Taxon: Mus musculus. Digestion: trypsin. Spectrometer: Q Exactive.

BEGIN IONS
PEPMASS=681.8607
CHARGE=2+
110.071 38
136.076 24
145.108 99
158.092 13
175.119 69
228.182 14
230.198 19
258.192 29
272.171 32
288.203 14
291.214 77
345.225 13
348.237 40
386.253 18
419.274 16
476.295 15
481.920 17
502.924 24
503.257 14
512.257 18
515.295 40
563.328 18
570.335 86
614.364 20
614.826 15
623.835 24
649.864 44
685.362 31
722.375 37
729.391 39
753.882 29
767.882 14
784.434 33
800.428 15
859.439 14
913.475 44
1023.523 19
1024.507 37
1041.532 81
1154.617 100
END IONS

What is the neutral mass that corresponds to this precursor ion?
It is 1361.707 Da, since (m/z − 1.00728) × 2 gives that value.

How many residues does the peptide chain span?
Residues: 10.

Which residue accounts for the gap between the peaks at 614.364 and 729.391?
Gap of 115.027 observed, consistent with residue mass 115.027 for aspartate (D).

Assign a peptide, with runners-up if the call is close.
[iTRAQ4plex]-IQEVDAQM[Oxidation]LR (high)

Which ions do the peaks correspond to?
  145.108 cleaved tag
  158.092 y1-NH3
  175.119 y1
  230.198 a1
  258.192 b1
  288.203 y2
  386.253 b2
  515.295 b3
  570.335 y5-CH4SO
  614.364 b4
  649.864 parent-CH4SO++
  685.362 y6-CH4SO
  729.391 b5
  784.434 y7-CH4SO
  800.428 b6
  913.475 y8-CH4SO
  1041.532 y9-CH4SO

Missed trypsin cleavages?
No site was missed.